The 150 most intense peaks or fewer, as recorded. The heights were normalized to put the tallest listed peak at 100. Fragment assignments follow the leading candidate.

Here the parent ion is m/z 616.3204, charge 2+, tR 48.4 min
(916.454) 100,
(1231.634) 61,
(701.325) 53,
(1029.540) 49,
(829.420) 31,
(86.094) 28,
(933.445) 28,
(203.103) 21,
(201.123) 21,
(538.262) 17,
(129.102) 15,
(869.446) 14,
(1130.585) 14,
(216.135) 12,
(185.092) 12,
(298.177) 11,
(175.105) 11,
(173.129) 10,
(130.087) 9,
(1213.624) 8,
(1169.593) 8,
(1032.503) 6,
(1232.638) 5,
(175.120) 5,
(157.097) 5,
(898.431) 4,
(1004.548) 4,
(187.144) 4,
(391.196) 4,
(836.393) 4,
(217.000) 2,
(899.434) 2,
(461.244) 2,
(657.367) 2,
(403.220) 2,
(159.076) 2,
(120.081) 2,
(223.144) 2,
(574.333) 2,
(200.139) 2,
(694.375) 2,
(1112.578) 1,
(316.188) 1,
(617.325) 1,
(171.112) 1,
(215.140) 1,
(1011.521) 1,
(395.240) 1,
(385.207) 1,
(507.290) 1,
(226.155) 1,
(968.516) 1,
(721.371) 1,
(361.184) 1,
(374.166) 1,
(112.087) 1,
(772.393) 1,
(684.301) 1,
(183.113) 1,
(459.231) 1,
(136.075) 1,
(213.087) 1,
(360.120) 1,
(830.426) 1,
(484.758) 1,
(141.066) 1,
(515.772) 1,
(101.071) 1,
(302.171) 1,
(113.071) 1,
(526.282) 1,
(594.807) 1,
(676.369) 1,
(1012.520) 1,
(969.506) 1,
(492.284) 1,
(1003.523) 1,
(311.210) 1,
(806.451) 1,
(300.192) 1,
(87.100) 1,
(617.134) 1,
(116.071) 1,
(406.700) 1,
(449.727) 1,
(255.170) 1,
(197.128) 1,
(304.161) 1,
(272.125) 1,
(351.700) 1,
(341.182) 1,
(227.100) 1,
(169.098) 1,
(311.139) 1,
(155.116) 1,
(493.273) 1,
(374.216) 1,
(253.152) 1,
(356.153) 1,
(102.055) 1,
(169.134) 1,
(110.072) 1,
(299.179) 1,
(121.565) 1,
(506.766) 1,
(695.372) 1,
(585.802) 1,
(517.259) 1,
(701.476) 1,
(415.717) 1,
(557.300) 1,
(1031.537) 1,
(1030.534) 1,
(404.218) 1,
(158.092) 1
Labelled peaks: y1 175.120, y2 304.161, y3 391.196, y4 538.262, y5 701.325, y6 829.420, y7 916.454, y8 1029.540, y9 1130.585, b2 203.103, b3 316.188, b4 403.220, b6 694.375, y1-NH3 158.092, y3-NH3 374.166, y5-NH3 684.301, y6-NH3²⁺ 406.700, y7-H2O²⁺ 449.727, y8-H2O 1011.521, y8-NH3²⁺ 506.766, y9-H2O 1112.578, b2-H2O 185.092, b3-H2O 298.177, b4-H2O 385.207, b6-H2O 676.369, a2 175.105, precursor 1231.634, int IS-CO 173.129, int IS-H2O 183.113, int TI-CO 187.144, int TI-H2O 197.128, int IS 201.123, int TI 215.140, int SK 216.135, int TIS 302.171, int YF 311.139, int ISKY 492.284, imm. E 102.055, imm. R-NH3 112.087, imm. F 120.081, imm. Y 136.075, b3-H2O+i 299.179, y6+i 830.426, y8-H2O+i 1012.520, precursor+i 1232.638
Possible sequences:
  TTISKYFSER	99%
Elemental formula: C55H86N14O18
Calculated monoisotopic mass: 1230.6245 Da
Precursor error: +1.5 ppm
Species: Homo sapiens
Stretches of unproven order: none

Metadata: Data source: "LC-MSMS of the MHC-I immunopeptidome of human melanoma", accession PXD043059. The specimen is from Homo sapiens. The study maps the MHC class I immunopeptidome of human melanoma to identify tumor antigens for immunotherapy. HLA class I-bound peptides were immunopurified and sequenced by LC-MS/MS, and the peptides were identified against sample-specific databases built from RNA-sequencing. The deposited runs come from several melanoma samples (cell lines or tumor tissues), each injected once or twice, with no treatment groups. Sample conditions: extract: MHC class I immunoprecipitated peptides. Undigested sample; no protease applied. Instrument = orbitrap.